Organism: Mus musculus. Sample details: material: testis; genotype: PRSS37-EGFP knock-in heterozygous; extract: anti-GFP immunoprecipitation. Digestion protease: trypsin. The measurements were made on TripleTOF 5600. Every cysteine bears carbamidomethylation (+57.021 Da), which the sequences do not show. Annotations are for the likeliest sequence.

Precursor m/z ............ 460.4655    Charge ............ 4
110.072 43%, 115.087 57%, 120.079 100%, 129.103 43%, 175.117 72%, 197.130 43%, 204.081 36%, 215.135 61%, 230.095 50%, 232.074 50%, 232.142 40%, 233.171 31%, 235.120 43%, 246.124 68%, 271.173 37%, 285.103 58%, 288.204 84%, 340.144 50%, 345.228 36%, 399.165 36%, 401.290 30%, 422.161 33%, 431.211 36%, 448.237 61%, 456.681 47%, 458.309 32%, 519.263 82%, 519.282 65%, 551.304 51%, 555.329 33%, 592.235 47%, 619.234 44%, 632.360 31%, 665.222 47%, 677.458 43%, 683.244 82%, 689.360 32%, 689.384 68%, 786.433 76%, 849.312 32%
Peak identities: [(175.117, "y1"), (288.204, "y2"), (448.237, "y3"), (632.360, "y5"), (689.384, "y6"), (786.433, "y7"), (285.103, "b2"), (422.161, "b3"), (683.244, "b5"), (271.173, "y2-NH3"), (431.211, "y3-NH3"), (204.081, "internal AC-CO"), (232.074, "internal AC"), (110.072, "imm H")]
Candidates:
  M(ox)HHTCPCLPGLACLR 99%
Molecular formula: C75H123N25O21S4
Theoretical neutral mass: 1837.8208 Da
Error: +6.6 ppm
Explained intensity: 38%
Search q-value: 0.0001
From protein: Prokineticin-2 (Prok2, Q9QXU7)
Protein positions: 102-116
Observed mass: 1837.833 Da